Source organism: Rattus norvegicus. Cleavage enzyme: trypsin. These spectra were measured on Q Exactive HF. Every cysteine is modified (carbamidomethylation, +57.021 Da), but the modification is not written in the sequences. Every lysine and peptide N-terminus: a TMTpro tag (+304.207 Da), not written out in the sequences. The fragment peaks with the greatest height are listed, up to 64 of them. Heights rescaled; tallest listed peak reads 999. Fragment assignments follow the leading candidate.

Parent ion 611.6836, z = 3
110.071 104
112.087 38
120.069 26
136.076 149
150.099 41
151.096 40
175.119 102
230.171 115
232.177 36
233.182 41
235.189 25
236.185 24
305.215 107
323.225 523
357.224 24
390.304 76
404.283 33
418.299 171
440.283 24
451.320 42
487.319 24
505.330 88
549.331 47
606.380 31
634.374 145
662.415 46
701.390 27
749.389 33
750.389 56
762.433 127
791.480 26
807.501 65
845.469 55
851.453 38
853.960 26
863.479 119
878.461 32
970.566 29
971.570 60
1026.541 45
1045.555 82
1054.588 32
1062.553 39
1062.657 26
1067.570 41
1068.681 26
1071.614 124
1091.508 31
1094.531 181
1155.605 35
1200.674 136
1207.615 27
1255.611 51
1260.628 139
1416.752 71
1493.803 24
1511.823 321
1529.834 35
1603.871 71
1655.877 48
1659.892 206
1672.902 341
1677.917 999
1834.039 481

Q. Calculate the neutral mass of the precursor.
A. Taking the proton mass 1.00728 off the m/z and then multiplying by 3 gives 1832.029 Da.

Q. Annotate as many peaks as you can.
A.
175.119,y1 +R
807.501,y4 +EAK
970.566,y5 +Y
1071.614,y6 +T
505.330,b2 +SL
762.433,b4 +QE
863.479,b5 +T
1026.541,b6 +Y
1054.588,y6-NH3
487.319,b2-H2O
845.469,b5-H2O
112.087,R-NH3 immonium
136.076,Y immonium
305.215,tag ion

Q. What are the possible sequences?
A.
1) SLQETYEAKR | 95%

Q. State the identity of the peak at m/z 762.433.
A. Peak m/z 762.433 -> b4: the first 4 residues (SLQE), charge 1+.